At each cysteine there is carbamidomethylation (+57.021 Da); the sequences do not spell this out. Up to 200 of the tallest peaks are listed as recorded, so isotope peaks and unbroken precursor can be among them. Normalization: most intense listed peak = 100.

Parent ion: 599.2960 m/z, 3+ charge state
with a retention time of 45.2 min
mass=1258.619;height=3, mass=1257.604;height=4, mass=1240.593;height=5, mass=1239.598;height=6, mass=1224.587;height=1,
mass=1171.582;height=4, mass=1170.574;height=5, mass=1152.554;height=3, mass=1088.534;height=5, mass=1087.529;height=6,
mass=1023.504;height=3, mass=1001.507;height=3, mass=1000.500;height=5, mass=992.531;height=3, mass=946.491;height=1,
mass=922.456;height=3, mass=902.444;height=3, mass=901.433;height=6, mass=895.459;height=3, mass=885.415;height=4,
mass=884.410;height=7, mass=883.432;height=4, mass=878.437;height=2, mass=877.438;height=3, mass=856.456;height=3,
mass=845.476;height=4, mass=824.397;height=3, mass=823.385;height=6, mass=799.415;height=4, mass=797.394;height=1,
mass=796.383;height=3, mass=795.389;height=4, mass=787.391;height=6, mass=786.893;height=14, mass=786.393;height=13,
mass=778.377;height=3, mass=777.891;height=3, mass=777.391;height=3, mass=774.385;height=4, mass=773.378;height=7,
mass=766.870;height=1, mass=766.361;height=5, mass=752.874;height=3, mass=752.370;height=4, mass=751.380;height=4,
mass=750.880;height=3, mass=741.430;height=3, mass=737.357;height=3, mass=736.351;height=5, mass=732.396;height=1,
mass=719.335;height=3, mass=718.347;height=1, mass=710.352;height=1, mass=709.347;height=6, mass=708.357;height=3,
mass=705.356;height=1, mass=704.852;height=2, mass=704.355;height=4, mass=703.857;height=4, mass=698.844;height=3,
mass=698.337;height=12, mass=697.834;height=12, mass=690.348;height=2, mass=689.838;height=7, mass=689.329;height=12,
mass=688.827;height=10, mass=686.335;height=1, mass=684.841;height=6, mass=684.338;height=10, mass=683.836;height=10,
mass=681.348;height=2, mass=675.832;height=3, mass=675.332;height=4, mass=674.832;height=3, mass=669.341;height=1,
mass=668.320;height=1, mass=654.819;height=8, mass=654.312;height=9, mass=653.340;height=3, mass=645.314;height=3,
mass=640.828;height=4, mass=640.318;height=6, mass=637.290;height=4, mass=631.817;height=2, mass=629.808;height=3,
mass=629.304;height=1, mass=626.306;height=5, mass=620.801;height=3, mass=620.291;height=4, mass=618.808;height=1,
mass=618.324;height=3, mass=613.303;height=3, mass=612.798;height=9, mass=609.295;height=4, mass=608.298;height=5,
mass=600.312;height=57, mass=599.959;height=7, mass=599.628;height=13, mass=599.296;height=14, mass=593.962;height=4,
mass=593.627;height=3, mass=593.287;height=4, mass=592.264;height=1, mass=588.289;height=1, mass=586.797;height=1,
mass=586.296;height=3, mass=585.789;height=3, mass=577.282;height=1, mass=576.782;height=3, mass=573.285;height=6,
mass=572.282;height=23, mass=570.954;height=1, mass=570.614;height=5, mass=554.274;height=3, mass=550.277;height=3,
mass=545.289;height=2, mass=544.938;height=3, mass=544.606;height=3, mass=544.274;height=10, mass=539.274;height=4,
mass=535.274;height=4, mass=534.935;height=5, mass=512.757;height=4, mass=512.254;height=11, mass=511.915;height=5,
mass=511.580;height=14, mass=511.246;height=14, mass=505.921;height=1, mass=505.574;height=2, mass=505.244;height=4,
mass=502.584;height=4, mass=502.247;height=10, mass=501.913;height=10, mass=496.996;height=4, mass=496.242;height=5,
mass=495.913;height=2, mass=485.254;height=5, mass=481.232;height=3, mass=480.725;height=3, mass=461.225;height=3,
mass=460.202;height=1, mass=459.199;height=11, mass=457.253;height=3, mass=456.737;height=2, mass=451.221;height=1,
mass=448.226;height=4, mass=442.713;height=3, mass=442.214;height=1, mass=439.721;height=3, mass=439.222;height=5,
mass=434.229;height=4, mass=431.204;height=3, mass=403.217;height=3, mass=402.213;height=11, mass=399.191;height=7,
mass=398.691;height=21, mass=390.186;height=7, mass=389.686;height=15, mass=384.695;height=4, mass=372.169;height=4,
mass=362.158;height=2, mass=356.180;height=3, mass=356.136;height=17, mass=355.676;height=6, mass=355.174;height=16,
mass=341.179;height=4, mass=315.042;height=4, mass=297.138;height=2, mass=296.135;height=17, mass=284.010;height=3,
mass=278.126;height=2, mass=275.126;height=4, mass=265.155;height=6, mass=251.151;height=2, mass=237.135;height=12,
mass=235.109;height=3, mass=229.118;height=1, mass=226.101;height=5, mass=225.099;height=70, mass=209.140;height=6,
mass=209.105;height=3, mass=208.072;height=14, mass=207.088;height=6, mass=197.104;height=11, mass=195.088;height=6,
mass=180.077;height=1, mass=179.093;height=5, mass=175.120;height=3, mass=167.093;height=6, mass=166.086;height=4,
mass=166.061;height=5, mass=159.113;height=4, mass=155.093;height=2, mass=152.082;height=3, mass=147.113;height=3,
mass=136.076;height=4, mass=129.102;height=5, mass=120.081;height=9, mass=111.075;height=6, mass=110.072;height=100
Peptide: SHAYIHSVQFSHHVF
P(correct): 99%
Modified residues: none | Monoisotopic mass: 1794.8590 Da | Error: +4.0 ppm | Bonds covered: 13 of 14 | From protein: Ubiquitin carboxyl-terminal hydrolase 39 (USP39, Q53GS9) | Protein positions: 150-164 | Precursor neutral mass: 1794.866 Da
Fragment ions: 110.072: imm. H | 225.099: b(2) | 572.282: b(5) | 398.691: b(7)++ | 296.135: b(3) | 355.174: b(6)++ | 389.686: b(7)-H2O++ | 599.296: prec+++ | 786.893: y(13)++ isotope | 599.628: prec+++ isotope | 786.393: y(13)++ | 689.329: b(12)-NH3++ | 697.834: b(12)++ | 698.337: b(12)++ isotope | 237.135: int. HV | 197.104: a(2) | 459.199: b(4) | 402.213: y(3) | 544.274: y(9)++ | 688.827: b(12)-H2O++ | 612.798: y(10)++ | 120.081: imm. F | 399.191: b(7)++ isotope | 884.410: y(7)-NH3 | 390.186: b(7)-H2O++ isotope | 599.959: prec+++ 2nd isotope | 773.378: y(6) | 207.088: b(2)-H2O | 355.676: b(6)++ isotope | 111.075: imm. H isotope | 209.140: int. HV-CO | 709.347: b(6) | 265.155: y(2) | 1087.529: y(9) | 1239.598: b(11)-H2O | 573.285: b(5) isotope | 787.391: y(13)++ 2nd isotope | 901.433: y(7) | 608.298: y(5)-H2O | 766.361: b(13)++ | 439.222: b(8)-H2O++ | 1000.500: y(8) | 1088.534: y(9) isotope | 485.254: int. HAYI | 226.101: b(2) isotope | 1170.574: b(10) | 1240.593: b(11)-H2O isotope | 626.306: y(5) | 539.274: y(4) | 1257.604: b(11) | 136.076: imm. Y | 275.126: int. HH | 774.385: y(6) isotope | 166.086: y(1) | 1171.582: b(10) isotope | 448.226: b(8)++ | 751.380: y(12)++ isotope | 883.432: y(7)-H2O | 885.415: y(7)-NH3 isotope | 372.169: int. HAY | 593.287: prec-H2O+++ | 593.962: prec-H2O+++ 2nd isotope | 698.844: b(12)++ 2nd isotope | 439.721: b(8)-H2O++ isotope | 235.109: int. AY | 593.627: prec-H2O+++ isotope | 209.105: int. HA | 585.789: b(10)++ | 1001.507: y(8) isotope | 613.303: y(10)++ isotope | 554.274: b(5)-H2O | 356.180: b(6)++ 2nd isotope | 750.880: y(12)++ | 777.391: y(13)-H2O++ | 777.891: y(13)-H2O++ isotope | 1023.504: b(9) | 403.217: y(3) isotope | 461.225: int. SHHV | 1152.554: b(10)-H2O | 576.782: b(10)-H2O++ | 431.204: a(4) | 877.438: b(8)-H2O | 902.444: y(7) isotope | 362.158: int. SHH | 278.126: b(3)-H2O | 251.151: int. IH | 878.437: b(8)-H2O isotope | 681.348: a(6) | 297.138: b(3) isotope | 669.341: y(11)++ | 451.221: y(7)++ | 766.870: b(13)++ isotope | 1224.587: y(10) | 460.202: b(4) isotope | 629.304: b(11)++ | 442.214: y(7)-H2O++ | 710.352: b(6) isotope | 577.282: b(10)-H2O++ isotope

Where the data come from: The specimen is from Homo sapiens. Peptides were fragmented with HCD.